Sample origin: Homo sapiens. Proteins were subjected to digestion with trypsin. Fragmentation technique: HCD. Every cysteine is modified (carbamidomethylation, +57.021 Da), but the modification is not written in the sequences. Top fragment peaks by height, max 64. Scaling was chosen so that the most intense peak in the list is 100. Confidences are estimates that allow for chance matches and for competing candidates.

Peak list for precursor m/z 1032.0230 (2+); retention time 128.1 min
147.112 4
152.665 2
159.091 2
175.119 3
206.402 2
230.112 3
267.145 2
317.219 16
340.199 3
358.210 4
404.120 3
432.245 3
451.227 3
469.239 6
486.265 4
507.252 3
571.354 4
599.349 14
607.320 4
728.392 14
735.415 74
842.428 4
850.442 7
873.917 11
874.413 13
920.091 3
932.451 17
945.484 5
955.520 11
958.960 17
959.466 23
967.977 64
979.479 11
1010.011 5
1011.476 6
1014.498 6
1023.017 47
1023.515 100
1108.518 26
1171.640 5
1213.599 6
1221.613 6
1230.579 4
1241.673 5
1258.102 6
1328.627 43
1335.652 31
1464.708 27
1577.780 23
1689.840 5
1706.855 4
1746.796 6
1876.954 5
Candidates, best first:
  KAGTQIENIEEDFRDGLK: 0.70
  KAGTQIENIEEDFRN(deam)GLK: 0.20
Precursor neutral mass: 2062.031 Da
What each peak is for the leading candidate: prec-NH3^2 at 1023.515 | y6 at 735.415 | y17^2 at 967.977 | prec-H2O^2 at 1023.017 | b12 at 1328.627 | y11 at 1335.652 | y12 at 1464.708 | y9 at 1108.518 | y13 at 1577.780 | y17-NH3^2 at 959.466 | y16^2 at 932.451 | b17^2 at 958.960 | y3 at 317.219 | b7 at 728.392 | b6 at 599.349 | b15^2 M+1 at 874.413 | b9 at 955.520 | b15^2 at 873.917 | y8 at 979.479 | y7 at 850.442 | b5-NH3 at 469.239 | b11 at 1213.599 | y10 at 1221.613 | b15 at 1746.796 | b8 at 842.428 | a6 at 571.354 | b5 at 486.265 | y1 at 147.112 | b4 at 358.210 | b4-H2O at 340.199 | y4 at 432.245 | int. TQ at 230.112